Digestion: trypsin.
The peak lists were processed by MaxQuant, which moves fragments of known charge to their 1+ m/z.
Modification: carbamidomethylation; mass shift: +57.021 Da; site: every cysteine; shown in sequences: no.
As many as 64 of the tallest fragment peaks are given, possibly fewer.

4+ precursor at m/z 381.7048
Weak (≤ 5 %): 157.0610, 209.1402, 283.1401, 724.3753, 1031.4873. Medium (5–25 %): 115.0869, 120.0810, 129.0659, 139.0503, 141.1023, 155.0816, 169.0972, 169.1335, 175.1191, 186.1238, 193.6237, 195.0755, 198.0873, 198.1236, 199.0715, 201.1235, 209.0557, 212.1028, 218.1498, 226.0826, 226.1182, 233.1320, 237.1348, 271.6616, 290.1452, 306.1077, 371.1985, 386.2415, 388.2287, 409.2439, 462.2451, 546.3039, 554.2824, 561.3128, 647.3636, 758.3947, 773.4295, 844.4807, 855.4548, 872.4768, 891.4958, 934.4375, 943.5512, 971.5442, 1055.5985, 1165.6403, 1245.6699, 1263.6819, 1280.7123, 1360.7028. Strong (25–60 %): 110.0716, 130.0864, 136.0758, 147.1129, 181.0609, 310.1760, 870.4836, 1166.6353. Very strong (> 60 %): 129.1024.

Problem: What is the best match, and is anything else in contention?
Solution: ENPQGKPNLHVYK (confidence 99%)

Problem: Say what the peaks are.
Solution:
147.1129	y1
310.1760	y2
409.2439	y3
546.3039	y4
773.4295	y6
870.4836	y7
1055.5985	y9
1280.7123	y11
129.1024	y1-H2O
130.0864	y1-NH3
1166.6353	y10-NH3
1263.6819	y11-NH3
226.0826	b2-H2O
283.1401	int(PQG)
462.2451	int(PNLH)
561.3128	int(PNLHV)
724.3753	int(PNLHVY)
110.0716	imm H
136.0758	imm Y

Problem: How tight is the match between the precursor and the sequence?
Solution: m/z (calc) = 381.7046; error = +0.6 ppm.